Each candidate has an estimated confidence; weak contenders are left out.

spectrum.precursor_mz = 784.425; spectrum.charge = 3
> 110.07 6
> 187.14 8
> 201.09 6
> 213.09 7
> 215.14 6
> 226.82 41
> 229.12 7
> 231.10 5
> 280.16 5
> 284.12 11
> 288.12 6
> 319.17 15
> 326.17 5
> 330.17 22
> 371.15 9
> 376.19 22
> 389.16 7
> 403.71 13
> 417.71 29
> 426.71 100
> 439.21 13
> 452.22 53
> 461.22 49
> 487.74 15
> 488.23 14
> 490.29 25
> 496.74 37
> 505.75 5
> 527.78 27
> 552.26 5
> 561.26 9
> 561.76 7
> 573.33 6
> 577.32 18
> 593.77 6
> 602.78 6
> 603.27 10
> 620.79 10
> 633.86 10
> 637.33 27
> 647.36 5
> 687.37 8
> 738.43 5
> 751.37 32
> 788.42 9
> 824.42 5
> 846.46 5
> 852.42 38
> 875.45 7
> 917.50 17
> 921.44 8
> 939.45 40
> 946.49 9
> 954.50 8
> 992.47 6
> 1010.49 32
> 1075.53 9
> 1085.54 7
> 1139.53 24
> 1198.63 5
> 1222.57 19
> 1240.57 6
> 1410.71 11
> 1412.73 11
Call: (+304.21)-INDGAAAHVLMSESEAK(+304.21) - 0.90
Chemical formula: C88[13C]14H169N23[15N]4O33S; Calculated mass: 2350.2448 Da; Share of listed intensity explained: 11%; Precursor neutral mass: 2350.253 Da
Fragment assignments: imm H = 110.07 | b8^2+ = 527.78 | b9^2+ = 577.32 | b10^2+ = 633.86 | b3 = 647.36 | y4 = 738.43 | b6 = 846.46 | b7 = 917.50 | y6 = 954.50 | y7 = 1085.54 | y8 = 1198.63

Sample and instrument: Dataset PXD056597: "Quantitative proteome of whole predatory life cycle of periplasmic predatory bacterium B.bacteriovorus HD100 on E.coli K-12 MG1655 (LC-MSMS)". This one is from Bdellovibrio bacteriovorus HD100. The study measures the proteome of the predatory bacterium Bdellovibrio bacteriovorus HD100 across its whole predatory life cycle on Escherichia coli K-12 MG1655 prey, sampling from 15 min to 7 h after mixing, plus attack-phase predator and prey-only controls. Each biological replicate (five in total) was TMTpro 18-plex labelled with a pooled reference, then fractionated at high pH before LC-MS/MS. Sample conditions: strain: HD100 and K-12 MG1655; material: cell pellet; genotype: wild type; medium: Ca/HEPES buffer. Proteins were proteolysed with trypsin. The spectra were recorded on Orbitrap Fusion Lumos.